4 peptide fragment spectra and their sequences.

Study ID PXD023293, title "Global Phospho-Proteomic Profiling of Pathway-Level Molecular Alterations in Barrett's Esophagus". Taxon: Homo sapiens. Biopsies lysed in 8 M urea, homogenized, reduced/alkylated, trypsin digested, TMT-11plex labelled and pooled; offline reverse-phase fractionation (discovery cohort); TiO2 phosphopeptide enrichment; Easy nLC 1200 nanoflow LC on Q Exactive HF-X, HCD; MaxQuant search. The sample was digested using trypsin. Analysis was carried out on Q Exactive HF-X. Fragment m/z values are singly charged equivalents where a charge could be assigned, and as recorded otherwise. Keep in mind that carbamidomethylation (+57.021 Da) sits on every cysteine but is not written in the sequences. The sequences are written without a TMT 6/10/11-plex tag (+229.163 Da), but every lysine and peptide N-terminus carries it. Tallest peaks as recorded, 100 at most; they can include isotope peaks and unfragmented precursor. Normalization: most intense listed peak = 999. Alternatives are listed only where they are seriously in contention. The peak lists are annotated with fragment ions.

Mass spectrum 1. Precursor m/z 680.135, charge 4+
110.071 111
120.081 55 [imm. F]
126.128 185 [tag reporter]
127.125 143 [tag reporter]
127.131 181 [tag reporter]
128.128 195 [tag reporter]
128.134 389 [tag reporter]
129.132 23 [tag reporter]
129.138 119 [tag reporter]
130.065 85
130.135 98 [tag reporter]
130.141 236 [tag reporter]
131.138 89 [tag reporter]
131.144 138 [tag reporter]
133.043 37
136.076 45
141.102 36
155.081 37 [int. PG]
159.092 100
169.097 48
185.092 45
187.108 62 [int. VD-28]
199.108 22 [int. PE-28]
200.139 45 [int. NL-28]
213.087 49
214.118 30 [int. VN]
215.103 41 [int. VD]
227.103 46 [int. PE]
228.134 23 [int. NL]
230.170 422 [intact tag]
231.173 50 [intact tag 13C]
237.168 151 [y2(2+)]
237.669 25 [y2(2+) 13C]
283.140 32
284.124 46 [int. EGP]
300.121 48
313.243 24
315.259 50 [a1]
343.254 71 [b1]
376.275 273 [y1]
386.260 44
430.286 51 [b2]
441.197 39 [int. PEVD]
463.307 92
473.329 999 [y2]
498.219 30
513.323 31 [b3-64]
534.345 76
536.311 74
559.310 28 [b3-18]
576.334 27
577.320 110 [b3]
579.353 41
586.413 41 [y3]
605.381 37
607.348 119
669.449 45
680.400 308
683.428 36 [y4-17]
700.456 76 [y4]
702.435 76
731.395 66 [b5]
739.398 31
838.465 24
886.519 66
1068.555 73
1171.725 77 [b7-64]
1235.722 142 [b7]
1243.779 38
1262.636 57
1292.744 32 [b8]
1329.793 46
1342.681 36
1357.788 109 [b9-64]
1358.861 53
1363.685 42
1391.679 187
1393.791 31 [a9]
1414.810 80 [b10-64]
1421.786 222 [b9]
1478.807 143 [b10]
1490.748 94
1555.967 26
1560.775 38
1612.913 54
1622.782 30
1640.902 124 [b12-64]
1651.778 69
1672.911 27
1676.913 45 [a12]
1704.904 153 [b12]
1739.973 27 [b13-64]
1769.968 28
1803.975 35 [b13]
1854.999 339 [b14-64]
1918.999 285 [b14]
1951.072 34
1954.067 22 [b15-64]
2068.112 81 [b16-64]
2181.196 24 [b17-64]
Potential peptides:
- ISM[Oxidation]PGFKGEGPEVDVNLPK: 99%
Monoisotopic mass: 2716.5078 Da
Share of listed intensity explained: 71%
Cleavages seen: 15 of 18
Source protein: Neuroblast differentiation-associated protein AHNAK (AHNAK, Q09666)
Protein's organism: Homo sapiens
Precursor neutral mass: 2716.511 Da

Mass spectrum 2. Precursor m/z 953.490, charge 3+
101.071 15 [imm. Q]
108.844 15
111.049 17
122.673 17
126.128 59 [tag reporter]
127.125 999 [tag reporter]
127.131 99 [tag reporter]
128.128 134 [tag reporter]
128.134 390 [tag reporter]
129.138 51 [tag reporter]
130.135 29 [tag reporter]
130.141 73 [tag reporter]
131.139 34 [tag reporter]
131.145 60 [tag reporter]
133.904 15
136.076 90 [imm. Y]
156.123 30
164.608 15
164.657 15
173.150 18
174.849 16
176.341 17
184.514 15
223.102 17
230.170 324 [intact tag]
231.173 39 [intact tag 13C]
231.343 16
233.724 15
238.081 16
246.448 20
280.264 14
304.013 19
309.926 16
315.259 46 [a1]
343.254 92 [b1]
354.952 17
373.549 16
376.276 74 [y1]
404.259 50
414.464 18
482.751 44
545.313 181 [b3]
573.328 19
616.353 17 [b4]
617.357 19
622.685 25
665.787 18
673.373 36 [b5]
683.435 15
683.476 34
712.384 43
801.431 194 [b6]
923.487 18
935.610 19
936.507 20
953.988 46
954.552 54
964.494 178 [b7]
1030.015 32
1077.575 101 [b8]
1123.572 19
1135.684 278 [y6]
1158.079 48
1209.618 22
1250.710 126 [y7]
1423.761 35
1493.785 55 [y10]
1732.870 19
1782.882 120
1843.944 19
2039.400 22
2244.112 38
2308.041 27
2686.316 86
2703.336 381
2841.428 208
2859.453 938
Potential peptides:
- LSDAGQYLCQAGDDSNSNKK: 99%
Monoisotopic mass: 2857.4485 Da
Share of listed intensity explained: 57%
Cleavages seen: 11 of 19
Source protein: Polymeric immunoglobulin receptor (PIGR, P01833)
Protein's organism: Homo sapiens
Precursor neutral mass: 2857.448 Da

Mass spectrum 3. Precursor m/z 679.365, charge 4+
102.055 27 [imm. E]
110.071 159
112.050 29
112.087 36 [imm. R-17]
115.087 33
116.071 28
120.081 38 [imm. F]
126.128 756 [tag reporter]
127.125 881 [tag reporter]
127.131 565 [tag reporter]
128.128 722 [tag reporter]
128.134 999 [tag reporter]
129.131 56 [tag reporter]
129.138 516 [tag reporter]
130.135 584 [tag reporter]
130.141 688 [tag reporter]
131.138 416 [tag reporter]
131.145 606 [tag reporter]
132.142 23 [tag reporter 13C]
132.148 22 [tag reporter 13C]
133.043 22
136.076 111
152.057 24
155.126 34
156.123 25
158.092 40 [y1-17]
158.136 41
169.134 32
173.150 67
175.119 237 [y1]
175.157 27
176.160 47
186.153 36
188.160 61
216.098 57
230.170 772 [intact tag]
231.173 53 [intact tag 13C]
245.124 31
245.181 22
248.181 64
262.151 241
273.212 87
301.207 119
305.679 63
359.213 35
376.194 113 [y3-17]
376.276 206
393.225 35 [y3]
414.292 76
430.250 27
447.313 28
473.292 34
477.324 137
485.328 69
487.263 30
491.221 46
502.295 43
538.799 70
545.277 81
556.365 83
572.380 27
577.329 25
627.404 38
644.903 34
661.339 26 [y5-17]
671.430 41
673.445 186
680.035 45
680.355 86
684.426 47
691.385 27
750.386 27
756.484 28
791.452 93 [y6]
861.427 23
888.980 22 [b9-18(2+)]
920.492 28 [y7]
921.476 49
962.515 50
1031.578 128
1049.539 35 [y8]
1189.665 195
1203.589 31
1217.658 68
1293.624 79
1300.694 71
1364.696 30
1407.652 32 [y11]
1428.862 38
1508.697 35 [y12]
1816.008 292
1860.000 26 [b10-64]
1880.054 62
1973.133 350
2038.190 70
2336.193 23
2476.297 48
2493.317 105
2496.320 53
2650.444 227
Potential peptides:
- KM[Oxidation]KDTDNEEEIREAFR: 90%
Monoisotopic mass: 2713.4314 Da
Share of listed intensity explained: 63%
Cleavages seen: 7 of 15
Source protein: Calmodulin-like protein 3 (CALML3, P27482)
Protein's organism: Homo sapiens
Precursor neutral mass: 2713.431 Da

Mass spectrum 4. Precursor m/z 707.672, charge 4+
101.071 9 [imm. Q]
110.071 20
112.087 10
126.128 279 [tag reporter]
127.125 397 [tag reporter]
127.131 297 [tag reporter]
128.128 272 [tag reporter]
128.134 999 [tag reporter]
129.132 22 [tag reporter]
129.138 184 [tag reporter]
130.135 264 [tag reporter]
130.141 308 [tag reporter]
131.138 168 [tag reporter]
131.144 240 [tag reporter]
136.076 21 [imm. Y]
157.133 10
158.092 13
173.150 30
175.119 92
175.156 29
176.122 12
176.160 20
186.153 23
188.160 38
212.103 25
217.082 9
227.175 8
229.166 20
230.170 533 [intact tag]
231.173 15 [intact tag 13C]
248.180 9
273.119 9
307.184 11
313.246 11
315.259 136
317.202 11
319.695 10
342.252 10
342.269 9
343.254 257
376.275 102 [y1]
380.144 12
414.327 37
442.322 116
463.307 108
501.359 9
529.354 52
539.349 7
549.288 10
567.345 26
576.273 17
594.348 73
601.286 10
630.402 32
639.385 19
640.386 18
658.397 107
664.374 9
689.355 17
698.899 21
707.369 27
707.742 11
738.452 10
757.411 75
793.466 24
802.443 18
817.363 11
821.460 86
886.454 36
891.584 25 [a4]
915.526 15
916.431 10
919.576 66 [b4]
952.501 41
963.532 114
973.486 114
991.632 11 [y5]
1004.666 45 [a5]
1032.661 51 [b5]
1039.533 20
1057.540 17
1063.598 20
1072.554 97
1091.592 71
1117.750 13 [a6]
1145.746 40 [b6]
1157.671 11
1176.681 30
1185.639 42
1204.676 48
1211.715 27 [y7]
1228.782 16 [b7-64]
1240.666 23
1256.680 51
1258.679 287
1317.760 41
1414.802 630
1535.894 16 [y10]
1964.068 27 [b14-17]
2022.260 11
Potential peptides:
- FKGQILM[Oxidation]PNIGYGSNKK: 90%
Monoisotopic mass: 2826.6601 Da
Share of listed intensity explained: 56%
Cleavages seen: 7 of 16
Source protein: Large ribosomal subunit protein eL32 (RPL32, P62910)
Protein's organism: Homo sapiens
Precursor neutral mass: 2826.659 Da